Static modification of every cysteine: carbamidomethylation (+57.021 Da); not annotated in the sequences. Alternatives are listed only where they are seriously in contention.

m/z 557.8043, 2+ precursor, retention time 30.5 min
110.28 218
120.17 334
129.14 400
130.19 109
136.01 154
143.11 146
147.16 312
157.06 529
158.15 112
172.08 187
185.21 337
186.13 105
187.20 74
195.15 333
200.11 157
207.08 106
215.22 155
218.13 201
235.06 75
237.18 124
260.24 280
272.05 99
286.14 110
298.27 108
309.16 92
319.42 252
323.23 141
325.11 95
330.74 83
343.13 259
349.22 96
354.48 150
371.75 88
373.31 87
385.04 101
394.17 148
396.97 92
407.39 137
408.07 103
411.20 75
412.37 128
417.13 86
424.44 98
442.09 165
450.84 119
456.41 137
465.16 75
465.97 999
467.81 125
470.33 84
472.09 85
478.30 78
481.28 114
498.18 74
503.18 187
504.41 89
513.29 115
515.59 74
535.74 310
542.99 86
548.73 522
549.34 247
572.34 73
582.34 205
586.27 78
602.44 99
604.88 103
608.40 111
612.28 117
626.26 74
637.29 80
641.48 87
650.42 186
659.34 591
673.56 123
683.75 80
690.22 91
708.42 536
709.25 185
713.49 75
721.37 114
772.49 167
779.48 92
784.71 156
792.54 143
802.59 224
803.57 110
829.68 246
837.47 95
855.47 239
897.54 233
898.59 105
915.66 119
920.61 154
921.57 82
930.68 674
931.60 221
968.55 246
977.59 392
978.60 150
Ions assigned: 147.16 (y1 +K), 260.24 (y2 +L), 407.39 (y3 +F), 478.30 (y4 +A), 549.34 (y5 +A), 792.54 (y8 +ATA), 396.97 (y8²⁺), 920.61 (y10 +GA), 977.59 (y11 +G), 195.15 (b2 +HG), 323.23 (b4 +GA), 394.17 (b5 +A), 637.29 (b8 +TAA), 708.42 (b9 +A), 855.47 (b10 +F), 968.55 (b11 +L), 129.14 (y1-H2O), 235.06 (b3-NH3), 837.47 (b10-H2O), 548.73 (p-H2O²⁺), 120.17 (imm(F)), 709.25 (b9 M+1), 921.57 (y10 M+1), 978.60 (y11 M+1)
Best hit: HGGAATAAAFLK
Posterior probability: 99%
PTMs: none
Molecular formula: C50H79N15O14
Monoisotopic mass: 1113.5931 Da
Bonds covered: 9 of 11
Precursor neutral mass: 1113.594 Da

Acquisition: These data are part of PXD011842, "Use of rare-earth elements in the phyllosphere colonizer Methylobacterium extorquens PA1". Sample source (organism): Methylorubrum extorquens PA1. Sample details: strain: PA1; material: bacterial cells. The proteins underwent trypsin digestion. The instrument in this experiment was Orbitrap Fusion; ions were fragmented by HCD. Fragment masses are of low resolution, good to about 0.5 m/z.